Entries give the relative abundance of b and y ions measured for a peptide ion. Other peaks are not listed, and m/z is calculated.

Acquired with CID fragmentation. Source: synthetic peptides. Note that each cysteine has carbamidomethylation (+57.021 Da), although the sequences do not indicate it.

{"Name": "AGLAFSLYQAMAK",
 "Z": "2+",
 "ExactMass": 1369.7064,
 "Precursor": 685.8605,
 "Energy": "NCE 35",
 "data": {"218.150": [9, "y2"], "242.150": [11, "b3"], "313.187": [19, "b4"], "349.190": [16, "y3"], "356.178": [2, "y6^2+"], "412.720": [2, "y7^2+"], "420.228": [24, "y4"], "460.255": [32, "b5"], "529.771": [7, "y9^2+"], "547.287": [12, "b6"], "548.286": [26, "y5"], "565.289": [9, "y10^2+"], "621.831": [17, "y11^2+"], "650.342": [13, "y12^2+"], "660.372": [42, "b7"], "711.349": [74, "y6"], "823.435": [16, "b8"], "824.433": [34, "y7"], "911.466": [100, "y8"], "951.493": [15, "b9"], "1022.531": [18, "b10"], "1058.534": [67, "y9"], "1129.571": [21, "y10"], "1153.571": [23, "b11"], "1224.608": [19, "b12"], "1242.655": [4, "y11"]}}

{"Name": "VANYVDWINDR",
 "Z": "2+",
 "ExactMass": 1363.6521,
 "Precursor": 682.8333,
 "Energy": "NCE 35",
 "data": {"285.156": [9, "b3"], "290.146": [4, "y2"], "404.189": [31, "y3"], "448.219": [22, "b4"], "459.227": [2, "y7^2+"], "517.273": [29, "y4"], "547.287": [27, "b5"], "597.781": [35, "y9^2+"], "633.299": [8, "y10^2+"], "662.314": [14, "b6"], "703.352": [33, "y5"], "818.379": [100, "y6"], "848.394": [8, "b7"], "917.448": [64, "y7"], "961.478": [12, "b8"], "1075.521": [3, "b9"], "1080.511": [15, "y8"], "1190.548": [2, "b10"], "1194.554": [9, "y9"]}}

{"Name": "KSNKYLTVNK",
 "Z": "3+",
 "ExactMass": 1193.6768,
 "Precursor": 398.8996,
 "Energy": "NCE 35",
 "data": {"147.113": [8, "y1"], "261.156": [8, "y2"], "287.682": [4, "y5^2+"], "311.171": [12, "b5^2+"], "330.177": [4, "b3"], "360.224": [28, "y3"], "367.713": [20, "b6^2+"], "369.213": [24, "y6^2+"], "458.272": [24, "b4"], "461.272": [72, "y4"], "490.282": [12, "y8^2+"], "524.793": [16, "b9^2+"], "533.798": [100, "y9^2+"], "574.356": [36, "y5"], "737.419": [8, "y6"]}}

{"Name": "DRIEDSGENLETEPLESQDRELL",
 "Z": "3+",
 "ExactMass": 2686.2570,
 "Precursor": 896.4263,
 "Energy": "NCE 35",
 "data": {"385.219": [1, "b3"], "508.718": [2, "b9^2+"], "514.262": [3, "b4"], "530.330": [3, "y4"], "565.260": [7, "b10^2+"], "600.317": [19, "y10^2+"], "629.289": [10, "b5"], "645.357": [6, "y5"], "664.838": [3, "y11^2+"], "680.305": [9, "b12^2+"], "715.362": [6, "y12^2+"], "716.321": [3, "b6"], "744.826": [28, "b13^2+"], "773.415": [9, "y6"], "779.883": [3, "y13^2+"], "793.352": [4, "b14^2+"], "836.425": [3, "y14^2+"], "849.894": [4, "b15^2+"], "860.447": [18, "y7"], "902.385": [2, "b8"], "914.416": [13, "b16^2+"], "957.968": [4, "y16^2+"], "986.479": [1, "y17^2+"], "989.490": [5, "y8"], "1016.428": [5, "b9"], "1021.961": [5, "b18^2+"], "1029.995": [2, "y18^2+"], "1079.475": [6, "b19^2+"], "1087.508": [2, "y19^2+"], "1102.574": [3, "y9"], "1129.512": [8, "b10"], "1152.030": [5, "y20^2+"], "1157.525": [11, "b20^2+"], "1199.627": [24, "y10"], "1208.572": [2, "y21^2+"], "1222.046": [100, "b21^2+"], "1258.555": [7, "b11"], "1278.589": [19, "b22^2+"], "1328.669": [4, "y11"], "1359.602": [3, "b12"], "1429.717": [3, "y12"], "1488.645": [10, "b13"]}}

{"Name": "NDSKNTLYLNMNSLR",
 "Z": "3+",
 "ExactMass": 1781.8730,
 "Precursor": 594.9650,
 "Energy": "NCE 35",
 "data": {"175.119": [3, "y1"], "223.106": [2, "b4^2+"], "230.077": [8, "b2"], "245.143": [1, "y4^2+"], "288.203": [7, "y2"], "310.663": [3, "y5^2+"], "317.109": [2, "b3"], "330.651": [5, "b6^2+"], "367.684": [11, "y6^2+"], "375.235": [18, "y3"], "387.193": [24, "b7^2+"], "424.226": [29, "y7^2+"], "445.204": [7, "b4"], "468.725": [42, "b8^2+"], "489.278": [62, "y4"], "505.758": [29, "y8^2+"], "525.267": [40, "b9^2+"], "559.247": [13, "b5"], "562.300": [6, "y9^2+"], "582.288": [52, "b10^2+"], "612.824": [2, "y10^2+"], "620.318": [49, "y5"], "647.808": [66, "b11^2+"], "660.295": [15, "b6"], "669.845": [1, "y11^2+"], "704.830": [10, "b12^2+"], "733.893": [4, "y12^2+"], "734.361": [100, "y6"], "748.346": [12, "b13^2+"], "773.379": [54, "b7"], "777.409": [34, "y13^2+"], "804.888": [14, "b14^2+"], "834.922": [4, "y14^2+"], "847.445": [35, "y7"], "936.442": [46, "b8"], "1010.509": [24, "y8"], "1049.526": [10, "b9"], "1163.569": [2, "b10"]}}